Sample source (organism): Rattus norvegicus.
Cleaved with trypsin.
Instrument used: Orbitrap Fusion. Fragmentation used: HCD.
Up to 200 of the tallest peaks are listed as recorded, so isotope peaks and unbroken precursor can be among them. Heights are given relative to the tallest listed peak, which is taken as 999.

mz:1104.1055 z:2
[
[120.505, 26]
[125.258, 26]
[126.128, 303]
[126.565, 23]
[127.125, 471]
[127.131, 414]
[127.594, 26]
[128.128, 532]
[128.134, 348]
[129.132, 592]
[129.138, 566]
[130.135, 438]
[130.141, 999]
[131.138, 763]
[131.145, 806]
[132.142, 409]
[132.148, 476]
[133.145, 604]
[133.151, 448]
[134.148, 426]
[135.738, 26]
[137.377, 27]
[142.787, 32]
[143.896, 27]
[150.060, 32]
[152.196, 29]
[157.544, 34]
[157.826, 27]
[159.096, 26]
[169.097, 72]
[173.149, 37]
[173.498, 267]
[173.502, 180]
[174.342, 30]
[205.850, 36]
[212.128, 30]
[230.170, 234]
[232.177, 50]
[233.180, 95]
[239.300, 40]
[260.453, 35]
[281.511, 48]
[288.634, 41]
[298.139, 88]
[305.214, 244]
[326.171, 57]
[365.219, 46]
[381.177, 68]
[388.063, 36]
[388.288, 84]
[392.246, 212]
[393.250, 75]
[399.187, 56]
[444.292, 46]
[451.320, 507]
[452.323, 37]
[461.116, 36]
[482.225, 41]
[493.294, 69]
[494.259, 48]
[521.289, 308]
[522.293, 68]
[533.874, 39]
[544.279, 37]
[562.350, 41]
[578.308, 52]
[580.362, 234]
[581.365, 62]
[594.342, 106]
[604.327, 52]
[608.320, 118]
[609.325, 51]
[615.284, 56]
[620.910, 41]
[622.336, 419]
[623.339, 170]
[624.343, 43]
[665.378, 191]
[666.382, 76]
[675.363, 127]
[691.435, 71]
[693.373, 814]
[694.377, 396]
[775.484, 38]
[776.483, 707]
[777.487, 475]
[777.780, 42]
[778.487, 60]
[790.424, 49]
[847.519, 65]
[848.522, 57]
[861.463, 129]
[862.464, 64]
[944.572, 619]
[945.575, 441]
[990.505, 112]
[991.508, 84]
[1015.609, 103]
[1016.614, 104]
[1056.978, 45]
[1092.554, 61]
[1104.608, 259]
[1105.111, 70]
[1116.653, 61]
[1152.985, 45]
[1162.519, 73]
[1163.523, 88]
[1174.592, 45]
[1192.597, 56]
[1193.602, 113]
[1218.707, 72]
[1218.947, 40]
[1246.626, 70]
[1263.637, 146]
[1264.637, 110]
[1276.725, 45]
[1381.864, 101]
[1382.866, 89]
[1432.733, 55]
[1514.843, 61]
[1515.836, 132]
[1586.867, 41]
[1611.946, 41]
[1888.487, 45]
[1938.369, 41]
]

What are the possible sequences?
1. [TMTpro]-SETAPAETTAPAPVEK[TMTpro] (confidence 0.99)

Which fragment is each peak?
126.128 = reporter | 127.125 = reporter | 127.131 = reporter | 128.128 = reporter | 128.134 = reporter | 129.132 = reporter | 129.138 = reporter | 130.135 = reporter | 130.141 = reporter | 131.138 = reporter | 131.145 = reporter | 132.142 = reporter | 132.148 = reporter | 133.145 = reporter | 133.151 = reporter | 134.148 = reporter | 169.097 = internal AP | 298.139 = internal PAE | 305.214 = whole tag | 326.171 = internal PVE | 365.219 = internal PAPV | 392.246 = b(1) | 393.250 = b(1) isotope | 399.187 = internal ETAP | 451.320 = y(1) | 452.323 = y(1) isotope | 493.294 = a(2) | 494.259 = internal PAPVE | 521.289 = b(2) | 522.293 = b(2) isotope | 562.350 = y(2)-H2O | 580.362 = y(2) | 581.365 = y(2) isotope | 594.342 = a(3) | 604.327 = b(3)-H2O | 622.336 = b(3) | 623.339 = b(3) isotope | 624.343 = b(3) 2nd isotope | 665.378 = a(4) | 666.382 = a(4) isotope | 675.363 = b(4)-H2O | 693.373 = b(4) | 694.377 = b(4) isotope | 776.483 = y(4) | 777.487 = y(4) isotope | 778.487 = y(4) 2nd isotope | 790.424 = b(5) | 847.519 = y(5) | 848.522 = y(5) isotope | 861.463 = b(6) | 862.464 = b(6) isotope | 944.572 = y(6) | 945.575 = y(6) isotope | 990.505 = b(7) | 991.508 = b(7) isotope | 1015.609 = y(7) | 1016.614 = y(7) isotope | 1116.653 = y(8) | 1174.592 = b(9)-H2O | 1192.597 = b(9) | 1263.637 = b(10) | 1264.637 = b(10) isotope | 1514.843 = y(12)

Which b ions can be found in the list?
b1, b2, b3, b4, b5, b6, b7, b9 and b10.

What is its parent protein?
Histone H1.5 (H1-5, D3ZBN0), residues 2 to 17.